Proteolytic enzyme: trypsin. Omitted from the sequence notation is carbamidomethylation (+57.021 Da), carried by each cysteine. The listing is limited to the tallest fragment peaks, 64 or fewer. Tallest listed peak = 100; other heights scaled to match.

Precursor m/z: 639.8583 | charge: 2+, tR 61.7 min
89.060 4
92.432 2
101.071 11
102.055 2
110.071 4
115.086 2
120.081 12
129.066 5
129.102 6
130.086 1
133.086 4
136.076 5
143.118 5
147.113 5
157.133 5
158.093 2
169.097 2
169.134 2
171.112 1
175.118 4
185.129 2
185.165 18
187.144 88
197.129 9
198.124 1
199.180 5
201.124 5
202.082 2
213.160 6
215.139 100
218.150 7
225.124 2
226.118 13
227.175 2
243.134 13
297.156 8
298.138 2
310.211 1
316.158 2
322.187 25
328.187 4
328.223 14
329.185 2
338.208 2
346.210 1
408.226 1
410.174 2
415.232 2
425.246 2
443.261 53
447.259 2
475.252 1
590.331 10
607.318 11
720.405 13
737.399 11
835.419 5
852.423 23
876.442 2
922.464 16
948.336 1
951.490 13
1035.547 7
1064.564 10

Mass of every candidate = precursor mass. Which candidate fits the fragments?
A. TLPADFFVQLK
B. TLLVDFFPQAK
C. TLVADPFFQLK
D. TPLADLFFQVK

B: TLLVDFFPQAK.

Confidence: confident
Matched peaks: 101.07 (Imm-Q); 120.08 (Imm-F); 129.10 (y1-H2O); 130.09 (y1-NH3); 147.11 (y1); 185.17 (int(LV-CO)); 187.14 (a2); 197.13 (b2-H2O); 198.12 (int(PQ-CO)); 199.18 (int(LL-CO)); 201.12 (y2-NH3); 213.16 (int(LV)); 215.14 (b2); 218.15 (y2); 226.12 (int(PQ)); 227.18 (int(LL)); 297.16 (int(PQA)); 310.21 (b3-H2O); 328.19 (int(LVD)); 328.22 (b3); 329.19 (y3-NH3); 346.21 (y3); 410.17 (int(DFF)); 443.26 (y4); 475.25 (int(LVDF)); 590.33 (y5); 737.40 (y6); 852.42 (y7); 951.49 (y8)
Likely interfering peptide: EILSDLGLDFR, 2+, precursor 639.34. Ions: 175.12 (y1); 243.13 (b2); 322.19 (y2); 607.32 (y5); 720.41 (y6); 922.46 (y8); 1035.55 (y9)